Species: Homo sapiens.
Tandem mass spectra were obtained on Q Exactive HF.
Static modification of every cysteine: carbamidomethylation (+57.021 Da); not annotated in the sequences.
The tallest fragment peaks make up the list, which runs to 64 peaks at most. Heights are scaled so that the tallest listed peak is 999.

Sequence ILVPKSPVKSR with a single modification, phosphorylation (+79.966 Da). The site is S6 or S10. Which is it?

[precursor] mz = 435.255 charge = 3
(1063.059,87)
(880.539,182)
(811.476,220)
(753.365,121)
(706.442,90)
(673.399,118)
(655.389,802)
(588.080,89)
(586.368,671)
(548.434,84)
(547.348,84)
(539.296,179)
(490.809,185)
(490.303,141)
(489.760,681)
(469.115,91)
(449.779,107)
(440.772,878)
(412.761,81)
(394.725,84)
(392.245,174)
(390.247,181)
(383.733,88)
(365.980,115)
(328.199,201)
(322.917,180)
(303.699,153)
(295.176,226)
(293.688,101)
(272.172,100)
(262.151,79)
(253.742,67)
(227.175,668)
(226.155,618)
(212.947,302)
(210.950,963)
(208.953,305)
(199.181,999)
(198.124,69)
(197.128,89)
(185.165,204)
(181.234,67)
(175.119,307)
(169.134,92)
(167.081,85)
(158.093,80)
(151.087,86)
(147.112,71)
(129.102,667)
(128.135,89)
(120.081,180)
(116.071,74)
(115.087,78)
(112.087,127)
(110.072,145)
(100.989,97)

The modified residue is S6: ILVPKS[+79.9663]PVKSR. The ions y5++ at 293.688, y3 at 390.247 and y5 at 586.368 fit S6 and not S10.

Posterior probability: 99%
Fragment assignments: y1 = 175.119, y2 = 262.151, y3 = 390.247, y5 = 586.368, y5++ = 293.688, y6 = 753.365, y8++ = 489.760, y9++ = 539.296, b2 = 227.175, y1-NH3 = 158.093, y6-H3PO4 = 655.389, y6-H3PO4++ = 328.199, y7-H3PO4++ = 392.245, y8-H3PO4 = 880.539, y8-H3PO4++ = 440.772, y9-H3PO4++ = 490.303, a2 = 199.181, VP-CO internal = 169.134, VP internal = 197.128, PK internal = 226.155, imm(R-NH3) = 112.087